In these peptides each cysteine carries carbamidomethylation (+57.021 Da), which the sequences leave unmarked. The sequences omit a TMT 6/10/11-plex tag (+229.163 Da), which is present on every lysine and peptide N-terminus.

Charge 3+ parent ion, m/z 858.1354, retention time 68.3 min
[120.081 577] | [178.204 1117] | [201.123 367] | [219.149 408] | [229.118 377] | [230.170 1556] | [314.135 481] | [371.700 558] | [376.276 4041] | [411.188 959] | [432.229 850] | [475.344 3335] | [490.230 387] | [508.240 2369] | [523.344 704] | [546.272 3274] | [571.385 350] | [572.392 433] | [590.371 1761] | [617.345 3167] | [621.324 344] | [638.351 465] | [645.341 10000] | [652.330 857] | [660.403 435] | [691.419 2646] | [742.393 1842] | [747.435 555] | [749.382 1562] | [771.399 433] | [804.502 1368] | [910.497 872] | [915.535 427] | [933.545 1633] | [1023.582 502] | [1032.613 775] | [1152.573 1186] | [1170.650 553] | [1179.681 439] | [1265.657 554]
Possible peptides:
  SDNVPPPTDLQFVELTDVK | 99%
Chemical formula: C110[13C]8H188N24[15N]2O37 | Calculated mass: 2571.3838 Da | Error: +0.2 ppm | Bond coverage: 14 of 18 | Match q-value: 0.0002 | Neutral mass: 2571.384 Da
Peak annotations: 376.28 -> y1 | 475.34 -> y2 | 590.37 -> y3 | 691.42 -> y4 | 804.50 -> y5 | 933.55 -> y6 | 1032.61 -> y7 | 1179.68 -> y8 | 432.23 -> b2 | 546.27 -> b3 | 645.34 -> b4 | 742.39 -> b5 | 1152.57 -> b9 | 1265.66 -> b10 | 915.54 -> y6-H2O | 617.35 -> a4 | 201.12 -> int(DL-CO) | 229.12 -> int(DL) | 314.14 -> int(PTD) | 411.19 -> int(PPTD) | 508.24 -> int(PPPTD) | 621.32 -> int(PPPTDL) | 652.33 -> int(PPTDLQ) | 120.08 -> imm(F) | 230.17 -> intact tag

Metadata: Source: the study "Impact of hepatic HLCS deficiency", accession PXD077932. Sample: Mus musculus. Digestion was done with trypsin. Instrument: Orbitrap Fusion Lumos (fragmentation by HCD).